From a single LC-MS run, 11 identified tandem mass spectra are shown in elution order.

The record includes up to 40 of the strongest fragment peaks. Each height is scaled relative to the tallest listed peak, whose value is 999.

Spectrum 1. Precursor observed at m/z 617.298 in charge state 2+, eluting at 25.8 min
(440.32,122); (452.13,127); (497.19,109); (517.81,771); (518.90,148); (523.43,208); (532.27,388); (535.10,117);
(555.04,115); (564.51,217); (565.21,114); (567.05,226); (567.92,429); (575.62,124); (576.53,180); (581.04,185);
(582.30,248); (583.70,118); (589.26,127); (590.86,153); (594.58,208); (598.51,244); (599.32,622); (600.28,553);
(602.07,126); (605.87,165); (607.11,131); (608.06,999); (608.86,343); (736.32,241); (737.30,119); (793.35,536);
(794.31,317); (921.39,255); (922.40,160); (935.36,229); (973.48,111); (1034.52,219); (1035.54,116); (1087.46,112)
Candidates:
1. GLQQC[+57.0215]DSLANK (very strong, 98%)
Modified residues: carbamidomethylation on C5 | Monoisotopic mass: 1232.5819 Da | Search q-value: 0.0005 | Order not fixed by the main ion series: G1-Q3, Q4-D6, S7-A9
Peak annotations: 532.27 y5, 608.06 precursor-H2O++, 935.36 y8, 973.48 b9, 1087.46 b10

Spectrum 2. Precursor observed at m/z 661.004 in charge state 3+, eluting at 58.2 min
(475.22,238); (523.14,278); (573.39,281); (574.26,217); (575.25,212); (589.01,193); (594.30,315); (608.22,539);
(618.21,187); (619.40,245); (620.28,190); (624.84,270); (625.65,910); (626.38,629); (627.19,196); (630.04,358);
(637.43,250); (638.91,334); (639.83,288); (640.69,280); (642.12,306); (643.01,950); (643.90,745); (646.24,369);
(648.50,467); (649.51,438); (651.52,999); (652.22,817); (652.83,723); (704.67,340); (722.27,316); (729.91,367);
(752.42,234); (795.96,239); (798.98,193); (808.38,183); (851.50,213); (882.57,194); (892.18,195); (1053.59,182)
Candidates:
1. VVQFVTNNEDLQAYAAAK (strong, 90%)
Modified residues: none | Monoisotopic mass: 1979.9953 Da | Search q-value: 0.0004 | Order not fixed by the main ion series: Q3-V5, T6-L11, Y14-A16, A17-K18
Peak annotations: 523.14 y5, 573.39 b5, 594.30 y6, 704.67 y13++, 722.27 y7, 729.91 b13++, 882.57 b16++, 892.18 y16++

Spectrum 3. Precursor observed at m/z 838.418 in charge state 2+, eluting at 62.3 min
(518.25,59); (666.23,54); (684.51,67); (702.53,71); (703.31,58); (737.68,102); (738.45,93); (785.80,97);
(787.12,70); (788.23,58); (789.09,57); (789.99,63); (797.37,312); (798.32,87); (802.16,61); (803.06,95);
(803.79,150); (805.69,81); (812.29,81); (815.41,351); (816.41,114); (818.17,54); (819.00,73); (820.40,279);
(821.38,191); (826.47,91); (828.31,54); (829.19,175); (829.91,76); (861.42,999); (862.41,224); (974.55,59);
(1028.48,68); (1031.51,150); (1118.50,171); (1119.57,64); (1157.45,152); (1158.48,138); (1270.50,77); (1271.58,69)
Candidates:
1. EEEGLSGIPAFQSVGR (strong, 90%)
Modified residues: none | Monoisotopic mass: 1674.8213 Da | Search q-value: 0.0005 | Order not fixed by the main ion series: E1-L5, P9-R16
Peak annotations: 797.37 b8-H2O, 798.32 b8-H2O iso1, 815.41 b8, 816.41 b8 iso1, 829.19 precursor-H2O++, 861.42 y8, 862.41 y8 iso1, 974.55 y9, 1031.51 y10, 1118.50 y11, 1119.57 y11 iso1

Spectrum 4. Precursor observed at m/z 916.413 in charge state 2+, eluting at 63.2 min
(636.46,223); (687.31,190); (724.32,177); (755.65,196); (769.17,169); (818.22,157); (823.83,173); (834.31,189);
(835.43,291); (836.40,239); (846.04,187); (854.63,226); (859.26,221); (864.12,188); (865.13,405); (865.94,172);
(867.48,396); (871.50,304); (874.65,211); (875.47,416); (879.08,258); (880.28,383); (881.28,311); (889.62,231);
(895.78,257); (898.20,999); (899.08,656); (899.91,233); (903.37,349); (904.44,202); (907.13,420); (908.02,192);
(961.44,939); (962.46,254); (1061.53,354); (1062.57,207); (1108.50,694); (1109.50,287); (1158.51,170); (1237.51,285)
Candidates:
1. TSFSTAEFPC[+57.0215]FEPSPK (strong, 90%)
Modified residues: carbamidomethylation on C10 | Monoisotopic mass: 1830.8135 Da | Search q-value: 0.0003 | Order not fixed by the main ion series: T1-A6, P9-K16
Peak annotations: 687.31 y6-NH3, 724.32 b7, 871.50 b8, 907.13 precursor-H2O++, 961.44 y8, 962.46 y8 iso1, 1108.50 y9, 1109.50 y9 iso1, 1237.51 y10

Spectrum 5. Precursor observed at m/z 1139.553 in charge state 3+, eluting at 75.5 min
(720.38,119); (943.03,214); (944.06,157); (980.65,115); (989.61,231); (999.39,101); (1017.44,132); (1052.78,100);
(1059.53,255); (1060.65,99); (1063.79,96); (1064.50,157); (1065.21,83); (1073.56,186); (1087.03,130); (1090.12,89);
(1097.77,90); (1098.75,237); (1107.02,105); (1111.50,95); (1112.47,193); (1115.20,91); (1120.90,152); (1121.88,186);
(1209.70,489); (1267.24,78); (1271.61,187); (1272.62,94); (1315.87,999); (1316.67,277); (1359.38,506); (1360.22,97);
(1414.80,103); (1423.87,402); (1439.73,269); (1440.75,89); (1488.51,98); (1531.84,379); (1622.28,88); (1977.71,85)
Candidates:
1. ILQSEESPDPSTDLEHAQPAPDPVLDEFLAR (strong, 90%)
Modified residues: none | Monoisotopic mass: 3415.6420 Da | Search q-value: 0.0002 | Order not fixed by the main ion series: I1-Q3, P10-Q18, P19-A20, P23-R31
Peak annotations: 720.38 y13++, 980.65 b18-H2O++, 989.61 b18++, 999.39 b9, 1059.53 y9, 1060.65 y9 iso1, 1064.50 b20-H2O++ or y29+++, 1073.56 b20++, 1121.88 b21++, 1209.70 y22++, 1267.24 y23++, 1271.61 y11, 1272.62 y11 iso1, 1315.87 y24++, 1359.38 y25++, 1414.80 y26-H2O++, 1423.87 y26++, 1439.73 y13, 1440.75 y13 iso1, 1488.51 y27++, 1531.84 y28++, 1977.71 b18

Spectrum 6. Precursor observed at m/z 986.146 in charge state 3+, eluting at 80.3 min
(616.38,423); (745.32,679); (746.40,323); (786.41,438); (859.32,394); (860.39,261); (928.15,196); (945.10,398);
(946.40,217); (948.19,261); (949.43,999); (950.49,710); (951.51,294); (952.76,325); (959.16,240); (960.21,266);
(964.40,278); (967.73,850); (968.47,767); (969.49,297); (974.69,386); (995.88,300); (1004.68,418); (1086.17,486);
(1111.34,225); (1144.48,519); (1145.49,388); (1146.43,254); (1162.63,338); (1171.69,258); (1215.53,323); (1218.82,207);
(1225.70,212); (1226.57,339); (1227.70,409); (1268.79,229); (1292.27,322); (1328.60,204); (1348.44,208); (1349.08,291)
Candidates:
1. SEGFLQTIKDEEGEGC[+57.0215]NIYGILEINK (strong, 90%)
Modified residues: carbamidomethylation on C16 | Monoisotopic mass: 2955.4172 Da | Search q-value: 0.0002 | Order not fixed by the main ion series: S1-F4, L5-N17, G20-I21, N25-K26
Peak annotations: 616.38 y5, 745.32 b7-H2O, 746.40 b7-H2O iso1, 786.41 y7, 948.19 b17++, 949.43 y8, 950.49 y8 iso1, 1004.68 b18++ or b9, 1086.17 b19++, 1218.82 b22-H2O++, 1227.70 b22++, 1268.79 y22++, 1292.27 b23++, 1349.08 b24++

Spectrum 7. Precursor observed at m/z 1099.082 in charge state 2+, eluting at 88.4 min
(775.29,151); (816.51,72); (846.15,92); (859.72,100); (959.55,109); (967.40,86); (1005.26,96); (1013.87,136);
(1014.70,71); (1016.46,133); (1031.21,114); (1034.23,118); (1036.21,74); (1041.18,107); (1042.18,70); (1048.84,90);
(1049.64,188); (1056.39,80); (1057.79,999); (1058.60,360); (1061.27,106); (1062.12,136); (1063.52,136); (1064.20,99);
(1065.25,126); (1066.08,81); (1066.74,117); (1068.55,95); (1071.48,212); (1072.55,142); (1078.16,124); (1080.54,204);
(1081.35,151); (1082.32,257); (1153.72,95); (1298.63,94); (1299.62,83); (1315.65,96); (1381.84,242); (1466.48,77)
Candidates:
1. DEIVTEEPILVLNEVTIDR (strong, 90%)
Modified residues: none | Monoisotopic mass: 2196.1525 Da | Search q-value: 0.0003 | Order not fixed by the main ion series: D1-E7, P8-L10, L12-R19
Peak annotations: 816.51 b7, 959.55 y8, 1058.60 y9, 1153.72 y10-H2O, 1381.84 y12

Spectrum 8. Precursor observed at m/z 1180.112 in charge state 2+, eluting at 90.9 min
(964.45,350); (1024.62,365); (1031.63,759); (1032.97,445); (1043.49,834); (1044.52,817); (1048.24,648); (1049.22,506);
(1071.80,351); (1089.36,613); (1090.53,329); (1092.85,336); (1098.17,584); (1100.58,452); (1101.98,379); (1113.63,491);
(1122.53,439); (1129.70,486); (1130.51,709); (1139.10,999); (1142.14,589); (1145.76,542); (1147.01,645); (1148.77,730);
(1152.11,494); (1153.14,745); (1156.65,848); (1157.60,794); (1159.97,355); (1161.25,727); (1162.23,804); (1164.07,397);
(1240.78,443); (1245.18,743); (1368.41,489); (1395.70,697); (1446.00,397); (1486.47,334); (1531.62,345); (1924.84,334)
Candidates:
1. SLLQSDALYQYILETSVYPR (strong, 90%)
Modified residues: none | Monoisotopic mass: 2358.2107 Da | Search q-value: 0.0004 | Order not fixed by the main ion series: S1-L8, Y9-Q10, Y11-I12, L13-V17, Y18-R20
Peak annotations: 964.45 y8, 1240.78 y10, 1395.70 b12, 1531.62 y12, 1924.84 b17

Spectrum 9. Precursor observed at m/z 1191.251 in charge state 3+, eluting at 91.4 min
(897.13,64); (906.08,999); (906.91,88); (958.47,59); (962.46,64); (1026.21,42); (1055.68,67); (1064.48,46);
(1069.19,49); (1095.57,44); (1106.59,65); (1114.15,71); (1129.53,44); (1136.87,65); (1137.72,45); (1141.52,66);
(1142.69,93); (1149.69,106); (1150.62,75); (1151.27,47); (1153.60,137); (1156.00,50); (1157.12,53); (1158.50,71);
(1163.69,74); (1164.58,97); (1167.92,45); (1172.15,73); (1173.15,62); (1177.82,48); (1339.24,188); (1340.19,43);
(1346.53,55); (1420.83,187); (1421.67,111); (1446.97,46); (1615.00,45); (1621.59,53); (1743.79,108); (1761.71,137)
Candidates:
1. TELC[+57.0215]DLYGSFLYSVLPPGDEDLKGDEVEVIAK (strong, 90%)
Modified residues: carbamidomethylation on C4 | Monoisotopic mass: 3570.7327 Da | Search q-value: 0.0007 | Order not fixed by the main ion series: T1-L3, C4-L6, G8-V14, P16-D19, E20-K32
Peak annotations: 906.08 y17++, 962.46 y18++, 1064.48 b19++, 1339.24 y25++, 1420.83 y26++, 1615.00 y29++, 1743.79 b15-H2O, 1761.71 b15

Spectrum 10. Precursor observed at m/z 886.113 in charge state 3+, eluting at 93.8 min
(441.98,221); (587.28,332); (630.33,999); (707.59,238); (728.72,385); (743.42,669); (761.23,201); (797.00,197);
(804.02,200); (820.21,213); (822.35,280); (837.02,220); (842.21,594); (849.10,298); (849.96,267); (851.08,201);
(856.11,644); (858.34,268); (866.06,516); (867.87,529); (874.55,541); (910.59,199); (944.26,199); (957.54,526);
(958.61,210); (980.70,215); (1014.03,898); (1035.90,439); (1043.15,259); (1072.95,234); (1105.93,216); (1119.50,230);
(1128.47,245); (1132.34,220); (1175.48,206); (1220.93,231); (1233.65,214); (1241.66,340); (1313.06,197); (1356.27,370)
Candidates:
1. QSLEEPASDVGLETLC[+57.0215]ALINNNLR (strong, 90%)
Modified residues: carbamidomethylation on C16 | Monoisotopic mass: 2655.3174 Da | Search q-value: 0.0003 | Order not fixed by the main ion series: Q1-S2, L3-E5, P6-S8, D9-T14, L15-L18, N22-L23
Peak annotations: 587.28 b5, 630.33 y5, 728.72 b14++, 743.42 y6, 842.21 b8, 910.59 y8-NH3, 957.54 b18++ or b9, 1014.03 b19++, 1035.90 y19++, 1128.47 b21++, 1220.93 y22++, 1241.66 b23++

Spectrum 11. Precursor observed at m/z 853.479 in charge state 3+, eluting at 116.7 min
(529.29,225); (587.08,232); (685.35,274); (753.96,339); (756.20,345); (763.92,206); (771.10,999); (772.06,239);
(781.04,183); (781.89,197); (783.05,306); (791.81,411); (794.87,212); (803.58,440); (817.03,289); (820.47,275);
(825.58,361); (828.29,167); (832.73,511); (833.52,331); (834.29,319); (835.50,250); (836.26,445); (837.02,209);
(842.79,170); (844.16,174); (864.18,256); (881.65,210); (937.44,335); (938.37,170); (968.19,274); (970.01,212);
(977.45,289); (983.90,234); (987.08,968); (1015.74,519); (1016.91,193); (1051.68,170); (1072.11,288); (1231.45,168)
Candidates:
1. LLLDPANYAAIETDLIFVGLAGLR (strong, 90%)
Modified residues: none | Monoisotopic mass: 2557.4156 Da | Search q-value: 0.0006 | Order not fixed by the main ion series: L1-A9, A10-I16, A21-R24
Peak annotations: 529.29 y5, 685.35 y7, 794.87 y15++, 832.73 y8, 864.18 b16++, 937.44 b17++, 987.08 b18++, 1015.74 b19++, 1072.11 b20++

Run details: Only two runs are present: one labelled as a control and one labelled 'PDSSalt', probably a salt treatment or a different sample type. Peptides were produced with trypsin as the protease. Fragmentation type: CID. MS2 resolution: low (0.5 m/z tolerance).